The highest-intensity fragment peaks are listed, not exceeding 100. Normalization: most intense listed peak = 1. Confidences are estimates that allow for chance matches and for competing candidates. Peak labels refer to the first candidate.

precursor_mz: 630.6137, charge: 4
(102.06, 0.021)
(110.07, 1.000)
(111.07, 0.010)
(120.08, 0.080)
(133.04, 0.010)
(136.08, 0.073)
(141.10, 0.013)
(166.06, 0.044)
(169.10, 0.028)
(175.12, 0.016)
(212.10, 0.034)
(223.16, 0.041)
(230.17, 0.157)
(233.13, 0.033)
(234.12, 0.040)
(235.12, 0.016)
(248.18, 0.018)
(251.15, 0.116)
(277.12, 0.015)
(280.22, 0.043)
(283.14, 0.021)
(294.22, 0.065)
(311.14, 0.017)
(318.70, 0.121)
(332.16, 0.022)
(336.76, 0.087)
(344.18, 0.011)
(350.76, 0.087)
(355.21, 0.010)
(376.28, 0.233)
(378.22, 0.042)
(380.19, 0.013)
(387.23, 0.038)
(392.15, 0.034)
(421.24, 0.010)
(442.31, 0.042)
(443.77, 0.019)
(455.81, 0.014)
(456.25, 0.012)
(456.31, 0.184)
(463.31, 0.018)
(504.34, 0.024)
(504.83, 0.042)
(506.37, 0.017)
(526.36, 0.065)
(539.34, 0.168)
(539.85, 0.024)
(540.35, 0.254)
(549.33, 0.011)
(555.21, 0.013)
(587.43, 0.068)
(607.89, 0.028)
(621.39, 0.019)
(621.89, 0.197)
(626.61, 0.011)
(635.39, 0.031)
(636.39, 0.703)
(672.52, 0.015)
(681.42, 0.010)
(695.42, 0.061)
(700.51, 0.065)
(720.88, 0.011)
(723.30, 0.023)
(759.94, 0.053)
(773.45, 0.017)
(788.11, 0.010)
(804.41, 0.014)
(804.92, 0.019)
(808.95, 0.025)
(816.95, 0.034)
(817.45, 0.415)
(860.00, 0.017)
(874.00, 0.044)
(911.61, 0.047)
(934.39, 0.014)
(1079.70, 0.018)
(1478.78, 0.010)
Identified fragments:
- 376.28: y1 +K(+229.16)
- 539.34: y2 +Y
- 636.39: y3 +P
- 318.70: y3 2+
- 773.45: y4 +H
- 387.23: y4 2+
- 443.77: y5 2+ +L
- 720.88: y9 2+
- 804.92: y11 2+ +PA
- 587.43: b1 +(+229.16)-K(+229.16)
- 294.22: b1 2+
- 700.51: b2 +I
- 350.76: b2 2+
- 911.61: b4 +PN
- 456.31: b4 2+
- 504.83: b5 2+ +P
- 1079.70: b6 +A
- 540.35: b6 2+
- 621.89: b7 2+ +Y
- 695.42: b8 2+ +F
- 759.94: b9 2+ +E
- 817.45: b10 2+ +D
- 874.00: b11 2+ +L
- 808.95: b10-NH3 2+
- 672.52: a2
- 141.10: PA-CO internal
- 169.10: PA internal
- 212.10: PN internal
- 223.16: LH-CO internal
- 235.12: HP internal
- 251.15: LH internal
- 277.12: FE internal
- 283.14: YF-CO internal
- 311.14: YF internal
- 332.16: PAY internal
- 380.19: PNPA internal
- 392.15: FED internal
- 555.21: YFED internal
- 723.30: PAYFED internal
- 102.06: imm E
- 110.07: imm H
- 120.08: imm F
- 136.08: imm Y
- 230.17: whole tag
Ranking:
1. (+229.16)-K(+229.16)IPNPAYFEDLHPYK(+229.16) (very strong)
Mass error: +2.5 ppm | Intensity explained: 85% | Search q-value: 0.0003 | Source protein: Calnexin (CANX, A0A669E4A1) | Measured neutral mass: 2518.426 Da | Order not shown by the fragments: P3-N4

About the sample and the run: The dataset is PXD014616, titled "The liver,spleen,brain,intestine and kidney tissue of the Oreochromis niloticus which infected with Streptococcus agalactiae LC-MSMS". Organism: Oreochromis niloticus niloticus. Experimental condition: fraction: 5. The peptides result from digestion with trypsin. Measured on Q Exactive (HCD).